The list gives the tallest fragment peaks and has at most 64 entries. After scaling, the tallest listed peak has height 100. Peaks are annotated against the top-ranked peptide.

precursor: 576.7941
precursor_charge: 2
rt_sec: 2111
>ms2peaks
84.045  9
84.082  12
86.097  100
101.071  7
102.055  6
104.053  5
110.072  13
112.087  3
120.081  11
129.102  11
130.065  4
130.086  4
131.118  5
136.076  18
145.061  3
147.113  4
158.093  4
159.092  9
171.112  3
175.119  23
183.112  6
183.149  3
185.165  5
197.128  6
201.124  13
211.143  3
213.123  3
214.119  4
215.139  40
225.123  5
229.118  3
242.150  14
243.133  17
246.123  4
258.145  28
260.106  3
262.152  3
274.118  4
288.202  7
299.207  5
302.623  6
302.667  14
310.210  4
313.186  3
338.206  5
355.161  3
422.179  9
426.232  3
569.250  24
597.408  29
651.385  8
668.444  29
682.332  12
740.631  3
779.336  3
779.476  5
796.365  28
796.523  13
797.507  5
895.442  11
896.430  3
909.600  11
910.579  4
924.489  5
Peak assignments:
Imm-L/I 86.097
b3 258.145
y6 796.365
y4 569.250
y1 175.119
y5 682.332
Imm-F 120.081
y7 895.442
y3 422.179
y1-NH3 158.093
y2 262.152
y6-NH3 779.336
b2 145.061
Imm-R-NH3 112.087
ID: SGLVNLFC(cam)SR - very high, 99%
Modifications: carbamidomethylation on C8
Elemental formula: C49H81N15O15S
Matched intensity: 39%
Backbone bonds with an ion: 8 of 9
Protein: Protein transport protein sec24c (EmuJ_001144800, A0A068YNR7)
Residues: 386-395
Taxon: Echinococcus multilocularis
Order not fixed by the main ion series: S1-G2

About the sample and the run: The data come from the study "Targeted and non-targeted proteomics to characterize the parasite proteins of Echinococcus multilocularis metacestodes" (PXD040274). Taxon: Echinococcus multilocularis. Sample conditions: material: metacestode vesicle tissue; method: nanoLC C18, Q Exactive, data-dependent label-free. Protease used: trypsin. Fragmentation = HCD.